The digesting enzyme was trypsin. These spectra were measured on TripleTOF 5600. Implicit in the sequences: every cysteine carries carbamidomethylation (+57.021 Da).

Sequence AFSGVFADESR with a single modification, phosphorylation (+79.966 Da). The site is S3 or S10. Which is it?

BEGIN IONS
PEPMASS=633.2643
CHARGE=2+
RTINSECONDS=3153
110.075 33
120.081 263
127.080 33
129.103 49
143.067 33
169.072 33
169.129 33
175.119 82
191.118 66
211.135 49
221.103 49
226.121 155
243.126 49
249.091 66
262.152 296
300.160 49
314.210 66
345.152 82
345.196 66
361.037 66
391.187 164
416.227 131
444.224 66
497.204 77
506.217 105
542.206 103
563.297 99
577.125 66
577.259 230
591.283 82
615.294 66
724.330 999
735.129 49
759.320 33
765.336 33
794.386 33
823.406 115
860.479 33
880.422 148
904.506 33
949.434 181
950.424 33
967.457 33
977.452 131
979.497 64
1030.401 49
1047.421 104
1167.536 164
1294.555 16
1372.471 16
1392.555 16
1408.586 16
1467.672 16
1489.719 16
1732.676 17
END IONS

Site assignment: S3 (AFS[+79.9663]GVFADESR). Modification at S3 explains y2 at 262.152, y5 at 577.259 and y6 at 724.330; modification at S10 does not.

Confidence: 99%
Peak labels: imm. F at 120.081; y1 at 175.119; a2 at 191.118; y2 at 262.152; b4-H3PO4 at 345.152; y3 at 391.187; b5-H3PO4 at 444.224; y4 at 506.217; b5 at 542.206; y5 at 577.259; b6-H3PO4 at 591.283; y6 at 724.330; y7 at 823.406; y8 at 880.422; y9-H3PO4 at 949.434; y9-NH3 at 1030.401; y9 at 1047.421